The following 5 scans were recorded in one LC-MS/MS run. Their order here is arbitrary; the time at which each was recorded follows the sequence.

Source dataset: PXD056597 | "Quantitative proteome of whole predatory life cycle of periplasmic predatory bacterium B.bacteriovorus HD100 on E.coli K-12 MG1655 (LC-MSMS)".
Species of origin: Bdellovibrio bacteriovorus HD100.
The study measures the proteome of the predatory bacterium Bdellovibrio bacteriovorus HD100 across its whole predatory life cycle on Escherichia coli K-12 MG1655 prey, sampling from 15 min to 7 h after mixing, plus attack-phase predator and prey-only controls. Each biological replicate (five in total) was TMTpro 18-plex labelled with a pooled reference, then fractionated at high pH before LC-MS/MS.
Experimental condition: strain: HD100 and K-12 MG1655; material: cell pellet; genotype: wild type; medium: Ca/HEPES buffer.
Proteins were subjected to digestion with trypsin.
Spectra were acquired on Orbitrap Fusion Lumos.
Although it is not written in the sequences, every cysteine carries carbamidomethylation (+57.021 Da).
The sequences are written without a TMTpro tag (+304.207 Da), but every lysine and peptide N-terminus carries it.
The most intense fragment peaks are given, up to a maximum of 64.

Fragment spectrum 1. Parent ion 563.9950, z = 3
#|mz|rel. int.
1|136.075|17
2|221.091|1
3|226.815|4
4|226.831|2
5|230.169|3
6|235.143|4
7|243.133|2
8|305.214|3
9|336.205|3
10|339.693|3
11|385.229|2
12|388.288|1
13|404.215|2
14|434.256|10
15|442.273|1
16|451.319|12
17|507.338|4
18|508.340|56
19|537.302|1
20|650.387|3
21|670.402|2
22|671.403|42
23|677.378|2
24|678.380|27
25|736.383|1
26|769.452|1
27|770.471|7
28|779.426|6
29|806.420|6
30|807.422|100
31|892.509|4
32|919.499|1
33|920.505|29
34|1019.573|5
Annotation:
451.319: y1
508.340: y2
671.403: y3
336.205: y3^2
770.471: y4
434.256: b1
678.380: b3
807.422: b4
920.505: b5
1019.573: b6
537.302: a2
650.387: a3
779.426: a4
892.509: a5
221.091: int. YG
243.133: int. LE
136.075: imm. Y
305.214: whole tag
First choice: EMLEIVYGK (prob. 99%)
Recorded at 82.6 min

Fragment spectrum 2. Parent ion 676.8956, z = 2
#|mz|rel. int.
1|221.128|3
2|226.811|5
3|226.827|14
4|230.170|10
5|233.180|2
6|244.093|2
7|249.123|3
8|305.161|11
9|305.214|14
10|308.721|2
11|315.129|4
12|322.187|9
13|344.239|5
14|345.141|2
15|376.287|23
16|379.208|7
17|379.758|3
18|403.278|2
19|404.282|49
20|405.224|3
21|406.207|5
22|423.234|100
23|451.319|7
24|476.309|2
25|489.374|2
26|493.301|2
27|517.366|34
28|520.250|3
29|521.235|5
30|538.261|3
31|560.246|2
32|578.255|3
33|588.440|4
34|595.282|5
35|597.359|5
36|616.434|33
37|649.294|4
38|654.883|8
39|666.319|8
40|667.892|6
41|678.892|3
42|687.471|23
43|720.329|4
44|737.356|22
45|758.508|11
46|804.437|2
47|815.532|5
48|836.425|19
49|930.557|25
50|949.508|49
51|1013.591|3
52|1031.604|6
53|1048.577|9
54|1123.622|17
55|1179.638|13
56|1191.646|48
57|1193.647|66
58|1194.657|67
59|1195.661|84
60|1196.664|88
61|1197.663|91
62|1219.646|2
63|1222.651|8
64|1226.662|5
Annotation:
322.187: y2
423.234: y3
538.261: y4
595.282: y5
666.319: y6
737.356: y7
836.425: y8
949.508: y9
404.282: b1
517.366: b2
616.434: b3
687.471: b4
758.508: b5
815.532: b6
930.557: b7
1031.604: b8
305.161: y2-NH3
405.224: y3-H2O
406.207: y3-NH3
520.250: y4-H2O
521.235: y4-NH3
578.255: y5-NH3
649.294: y6-NH3
720.329: y7-NH3
1013.591: b8-H2O
376.287: a1
489.374: a2
588.440: a3
667.892: precursor-H2O^2
221.128: int. TF-CO
244.093: int. AGD
249.123: int. TF
315.129: int. AAGD
345.141: int. AGDT
305.214: whole tag
First choice: VLVAAGDTFR (prob. 99%)
Recorded at 69.0 min

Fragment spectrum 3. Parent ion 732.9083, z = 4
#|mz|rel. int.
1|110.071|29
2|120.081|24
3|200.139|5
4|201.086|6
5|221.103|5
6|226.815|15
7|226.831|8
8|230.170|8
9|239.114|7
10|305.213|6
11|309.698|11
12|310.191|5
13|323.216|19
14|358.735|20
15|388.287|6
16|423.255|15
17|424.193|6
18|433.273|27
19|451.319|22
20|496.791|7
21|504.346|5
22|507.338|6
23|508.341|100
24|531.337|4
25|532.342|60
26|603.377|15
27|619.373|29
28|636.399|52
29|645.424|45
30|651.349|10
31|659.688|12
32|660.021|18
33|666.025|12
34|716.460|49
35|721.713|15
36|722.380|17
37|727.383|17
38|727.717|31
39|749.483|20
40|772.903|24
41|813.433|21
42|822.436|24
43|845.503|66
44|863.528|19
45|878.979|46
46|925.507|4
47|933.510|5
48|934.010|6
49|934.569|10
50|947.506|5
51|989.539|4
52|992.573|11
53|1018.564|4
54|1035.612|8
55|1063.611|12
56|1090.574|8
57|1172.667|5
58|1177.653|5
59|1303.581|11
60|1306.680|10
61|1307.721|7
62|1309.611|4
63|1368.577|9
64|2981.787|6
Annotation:
451.319: y1
508.341: y2
636.399: y3
749.483: y4
863.528: y5
934.569: y6
1035.612: y7
1172.667: y8
933.510: y14^2
433.273: b1
532.342: b2
645.424: b3
716.460: b4
845.503: b5
992.573: b6
1063.611: b7
1177.653: b8
722.380: b10^2
772.903: b11^2
822.436: b12^2
878.979: b13^2
947.506: b14^2
1090.574: b17^2
727.383: b17^3
619.373: y3-NH3
310.191: y3-NH3^2
813.433: b12-H2O^2
504.346: a2
201.086: int. AE
221.103: int. HT-H2O
239.114: int. HT
424.193: int. HTAN
110.071: imm. H
120.081: imm. F
305.213: whole tag
727.717: b17^3 isotope
934.010: y14^2 isotope
First choice: QVIAEFANEHTVIHTANLQGK (prob. 99%)
Recorded at 70.6 min

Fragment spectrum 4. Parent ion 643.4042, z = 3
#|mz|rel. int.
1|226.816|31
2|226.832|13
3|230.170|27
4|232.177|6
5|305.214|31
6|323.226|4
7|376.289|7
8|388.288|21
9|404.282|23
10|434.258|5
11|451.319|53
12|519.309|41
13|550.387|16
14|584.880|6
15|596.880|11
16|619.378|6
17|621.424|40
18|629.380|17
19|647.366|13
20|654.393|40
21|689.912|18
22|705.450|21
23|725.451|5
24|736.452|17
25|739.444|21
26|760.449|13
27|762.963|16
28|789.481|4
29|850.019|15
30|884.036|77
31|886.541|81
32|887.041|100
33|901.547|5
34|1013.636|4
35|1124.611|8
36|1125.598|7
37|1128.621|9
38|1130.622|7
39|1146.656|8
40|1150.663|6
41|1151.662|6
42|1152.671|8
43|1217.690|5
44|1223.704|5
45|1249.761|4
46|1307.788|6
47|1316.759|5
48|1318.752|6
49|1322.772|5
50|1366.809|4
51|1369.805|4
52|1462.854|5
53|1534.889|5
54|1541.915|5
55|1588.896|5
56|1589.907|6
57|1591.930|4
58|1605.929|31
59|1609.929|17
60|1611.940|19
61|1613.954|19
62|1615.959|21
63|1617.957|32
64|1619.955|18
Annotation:
451.319: y1
550.387: y2
621.424: y3
736.452: y4
584.880: y5^2
705.450: y7^2
762.963: y8^2
404.282: b1
519.309: b2
647.366: b3
760.449: b4
596.880: b5^2
1307.788: b6
654.393: b6^2
689.912: b7^2
739.444: b8^2
376.289: a1
619.378: a3
789.481: int. DQLK
305.214: whole tag
First choice: VDQLKDAVK (prob. 99%)
Recorded at 62.6 min

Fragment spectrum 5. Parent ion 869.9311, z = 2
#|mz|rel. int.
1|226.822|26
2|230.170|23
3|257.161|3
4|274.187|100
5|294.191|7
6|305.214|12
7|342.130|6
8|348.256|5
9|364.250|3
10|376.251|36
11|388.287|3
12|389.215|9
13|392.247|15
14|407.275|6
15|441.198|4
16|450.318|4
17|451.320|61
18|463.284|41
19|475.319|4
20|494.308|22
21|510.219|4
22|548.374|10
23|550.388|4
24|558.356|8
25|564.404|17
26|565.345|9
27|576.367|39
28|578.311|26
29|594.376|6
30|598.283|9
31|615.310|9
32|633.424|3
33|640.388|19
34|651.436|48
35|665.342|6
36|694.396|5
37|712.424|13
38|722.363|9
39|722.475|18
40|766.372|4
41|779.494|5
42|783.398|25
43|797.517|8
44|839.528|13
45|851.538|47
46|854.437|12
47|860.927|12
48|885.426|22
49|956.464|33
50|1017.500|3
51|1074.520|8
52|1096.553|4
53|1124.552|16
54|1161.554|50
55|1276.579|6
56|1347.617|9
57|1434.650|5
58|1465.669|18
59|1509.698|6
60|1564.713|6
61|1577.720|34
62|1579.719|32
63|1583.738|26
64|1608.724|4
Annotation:
274.187: y2
389.215: y3
615.310: y5
783.398: y7
854.437: y8
1017.500: y9
1074.520: y10
1161.554: y11
1276.579: y12
1347.617: y13
392.247: b1
463.284: b2
578.311: b3
665.342: b4
722.363: b5
885.426: b6
956.464: b7
1124.552: b9
1465.669: b12
257.161: y2-NH3
598.283: y5-NH3
766.372: y7-NH3
364.250: a1
1096.553: a9
860.927: precursor-H2O^2
342.130: int. PED
441.198: int. PEDV
510.219: int. PAPED
305.214: whole tag
First choice: SADSGYAPAPEDVR (prob. 99%)
Recorded at 43.6 min